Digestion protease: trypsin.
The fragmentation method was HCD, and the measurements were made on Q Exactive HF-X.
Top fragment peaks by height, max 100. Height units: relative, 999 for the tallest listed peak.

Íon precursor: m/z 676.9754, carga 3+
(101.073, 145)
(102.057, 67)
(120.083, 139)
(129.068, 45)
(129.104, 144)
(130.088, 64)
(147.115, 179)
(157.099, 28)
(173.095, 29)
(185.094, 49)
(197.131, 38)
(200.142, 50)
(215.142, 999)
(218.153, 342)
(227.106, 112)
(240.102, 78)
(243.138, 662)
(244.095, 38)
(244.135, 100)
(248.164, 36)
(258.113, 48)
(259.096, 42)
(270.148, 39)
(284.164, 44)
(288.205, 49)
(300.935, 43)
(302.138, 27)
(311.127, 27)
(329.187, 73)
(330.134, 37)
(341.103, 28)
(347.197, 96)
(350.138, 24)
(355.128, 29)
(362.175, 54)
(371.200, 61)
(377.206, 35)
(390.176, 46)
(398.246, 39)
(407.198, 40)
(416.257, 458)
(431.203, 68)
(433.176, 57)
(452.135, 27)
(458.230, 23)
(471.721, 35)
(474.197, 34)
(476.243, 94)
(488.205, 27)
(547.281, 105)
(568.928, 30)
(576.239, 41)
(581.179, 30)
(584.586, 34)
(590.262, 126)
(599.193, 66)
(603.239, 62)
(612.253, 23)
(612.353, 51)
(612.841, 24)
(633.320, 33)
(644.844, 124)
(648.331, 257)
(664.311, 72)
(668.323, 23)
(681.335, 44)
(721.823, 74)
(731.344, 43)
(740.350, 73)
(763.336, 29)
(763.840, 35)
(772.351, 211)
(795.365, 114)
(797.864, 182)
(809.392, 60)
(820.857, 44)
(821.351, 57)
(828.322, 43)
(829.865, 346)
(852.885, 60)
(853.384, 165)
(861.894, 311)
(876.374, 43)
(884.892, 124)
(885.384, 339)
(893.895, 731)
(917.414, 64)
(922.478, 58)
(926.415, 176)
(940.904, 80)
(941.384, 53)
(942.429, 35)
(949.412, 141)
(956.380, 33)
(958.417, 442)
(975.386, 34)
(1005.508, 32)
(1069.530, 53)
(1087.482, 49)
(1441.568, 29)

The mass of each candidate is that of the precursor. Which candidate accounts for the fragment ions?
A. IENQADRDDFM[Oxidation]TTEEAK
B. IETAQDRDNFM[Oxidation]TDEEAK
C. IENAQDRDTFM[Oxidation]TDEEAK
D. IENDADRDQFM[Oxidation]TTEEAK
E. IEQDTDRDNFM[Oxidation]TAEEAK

Option E.

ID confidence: near certain
Peak labels: 101.073 imm Q, 102.057 imm E, 120.083 imm F, 129.104 y1-H2O+, 130.088 y1-NH3+, 147.115 y1+, 173.095 internal TA, 200.142 y2-H2O+, 215.142 a2+, 218.153 y2+, 240.102 internal EQ-H2O, 243.138 b2+, 244.095 internal QD, 258.113 internal EQ, 259.096 internal EE, 302.138 internal TAE, 329.187 y3-H2O+, 330.134 internal AEE, 347.197 y3+, 371.200 b3+, 458.230 y4-H2O+, 471.721 y8++, 476.243 y4+, 547.281 y5+, 648.331 y6+, 664.311 y11++, 721.823 y12++, 740.350 y13-CH4SO++, 763.840 y13-NH3++, 772.351 y13++, 795.365 y7+, 797.864 y14-CH4SO++, 820.857 y14-H2O++, 821.351 y14-NH3++, 829.865 y14++, 861.894 y15-CH4SO++, 884.892 y15-H2O++, 885.384 y15-NH3++, 893.895 y15++, 926.415 y16-CH4SO++, 949.412 y16-H2O++, 958.417 y16++, 1087.482 b9+